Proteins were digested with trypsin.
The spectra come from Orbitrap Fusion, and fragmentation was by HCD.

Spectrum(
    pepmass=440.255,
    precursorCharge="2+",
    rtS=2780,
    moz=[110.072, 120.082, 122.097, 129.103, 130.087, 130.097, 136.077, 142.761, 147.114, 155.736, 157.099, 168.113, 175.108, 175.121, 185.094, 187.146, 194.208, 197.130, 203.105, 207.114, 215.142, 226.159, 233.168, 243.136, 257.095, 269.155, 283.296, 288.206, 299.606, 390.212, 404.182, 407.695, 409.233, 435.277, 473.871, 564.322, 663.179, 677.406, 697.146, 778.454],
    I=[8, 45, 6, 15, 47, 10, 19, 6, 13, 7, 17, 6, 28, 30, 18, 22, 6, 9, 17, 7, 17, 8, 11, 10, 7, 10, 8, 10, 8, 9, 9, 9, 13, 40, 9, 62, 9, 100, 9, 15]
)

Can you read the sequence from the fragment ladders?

Given a precursor m/z of 440.255 and a charge of 2+, the neutral mass equals 878.495 Da.

y series from the C-terminal end, starting value H2O + H+ (19.018):
y1 175.121: +156.103 = R
y2 288.206: +113.085 = L/I
y3 435.277: +147.071 = F
y4 564.322: +129.045 = E
y5 677.406: +113.084 = L/I
y6 778.454: +101.048 = T
Difference between MH+ and the last y ion: 101.05 = T

The match is TTLEFLR (calculated mass 878.486 Da). The mass differences alone cannot distinguish L from I.

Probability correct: 0.99
Ions assigned: 120.082 is immonium F | 175.108 is a2 | 175.121 is y1 | 185.094 is b2-H2O | 187.146 is internal TL-CO | 197.130 is internal TL-H2O | 203.105 is b2 | 215.142 is internal TL | 243.136 is internal LE | 288.206 is y2 | 435.277 is y3 | 564.322 is y4 | 677.406 is y5 | 778.454 is y6